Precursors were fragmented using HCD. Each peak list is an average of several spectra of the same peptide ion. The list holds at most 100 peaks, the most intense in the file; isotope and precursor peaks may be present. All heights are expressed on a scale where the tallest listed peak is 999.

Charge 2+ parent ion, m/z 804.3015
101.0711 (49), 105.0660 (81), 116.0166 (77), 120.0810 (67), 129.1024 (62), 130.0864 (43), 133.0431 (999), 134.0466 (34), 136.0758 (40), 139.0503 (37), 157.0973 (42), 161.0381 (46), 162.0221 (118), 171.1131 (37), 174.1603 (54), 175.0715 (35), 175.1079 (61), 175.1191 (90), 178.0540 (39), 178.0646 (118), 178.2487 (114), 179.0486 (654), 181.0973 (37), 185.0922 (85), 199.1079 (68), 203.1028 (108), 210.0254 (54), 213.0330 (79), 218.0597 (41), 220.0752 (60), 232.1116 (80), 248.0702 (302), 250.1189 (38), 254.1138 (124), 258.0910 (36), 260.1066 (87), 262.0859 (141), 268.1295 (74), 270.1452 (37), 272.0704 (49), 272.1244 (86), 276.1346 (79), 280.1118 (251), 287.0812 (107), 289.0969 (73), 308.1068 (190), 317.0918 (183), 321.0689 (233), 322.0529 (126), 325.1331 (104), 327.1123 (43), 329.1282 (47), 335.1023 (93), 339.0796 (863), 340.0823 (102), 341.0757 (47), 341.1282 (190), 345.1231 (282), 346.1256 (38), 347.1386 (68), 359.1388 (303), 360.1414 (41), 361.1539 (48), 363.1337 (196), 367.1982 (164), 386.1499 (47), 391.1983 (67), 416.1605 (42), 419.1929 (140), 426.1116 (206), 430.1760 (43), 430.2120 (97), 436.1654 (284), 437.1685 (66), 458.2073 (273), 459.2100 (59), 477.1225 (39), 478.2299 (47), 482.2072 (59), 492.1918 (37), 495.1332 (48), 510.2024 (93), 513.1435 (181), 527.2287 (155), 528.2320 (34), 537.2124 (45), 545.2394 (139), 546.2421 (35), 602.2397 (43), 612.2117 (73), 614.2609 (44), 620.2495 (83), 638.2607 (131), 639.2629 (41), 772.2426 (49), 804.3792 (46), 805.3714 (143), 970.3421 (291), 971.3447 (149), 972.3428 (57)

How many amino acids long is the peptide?
13 residues in total.

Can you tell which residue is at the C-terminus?
Cysteine [C].

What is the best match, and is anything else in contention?
1. TTC[+57.0215]FQPTC[+57.0215]VSSC[+57.0215]C[+57.0215] 0.99

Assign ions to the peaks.
133.0431 [imm C(cam)], 339.0796 [y2+], 179.0486 [y1+], 359.1388 [int. PTC[+57.0215]], 970.3421 [y8+], 436.1654 [int. C[+57.0215]FQ], 345.1231 [b3-H2O+], 458.2073 [int. PTC[+57.0215]V], 321.0689 [y2-H2O+], 426.1116 [y3+], 363.1337 [b3+], 341.1282 [int. PTC[+57.0215]-H2O], 317.0918 [int. SSC[+57.0215]-H2O], 513.1435 [y4+], 971.3447 [y8+ isotope], 545.2394 [int. PTC[+57.0215]VS], 638.2607 [b5+], 203.1028 [b2+], 340.0823 [y2+ isotope], 510.2024 [b4+], 335.1023 [int. SSC[+57.0215]], 185.0922 [b2-H2O+], 620.2495 [b5-H2O+], 612.2117 [y5+], 347.1386 [int. C[+57.0215]VS], 120.0810 [imm F], 437.1685 [int. C[+57.0215]FQ isotope], 175.1079 [a2+], 482.2072 [a4+], 459.2100 [int. PTC[+57.0215]V isotope], 972.3428 [y8+ 2nd isotope], 772.2426 [y6+], 101.0711 [imm Q], 495.1332 [y4-H2O+], 361.1539 [int. TC[+57.0215]V], 329.1282 [int. C[+57.0215]VS-H2O], 161.0381 [y1-H2O+], 537.2124 [int. TC[+57.0215]FQ], 360.1414 [int. PTC[+57.0215] isotope], 639.2629 [b5+ isotope], 346.1256 [b3-H2O+ isotope], 492.1918 [b4-H2O+], 546.2421 [int. PTC[+57.0215]VS isotope], 134.0466 [imm C(cam) isotope]

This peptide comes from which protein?
Keratin-associated protein 9-4 (KRTAP9-4, Q9BYQ2), residues 137 to 149; it is shared, with other genes numbering 3.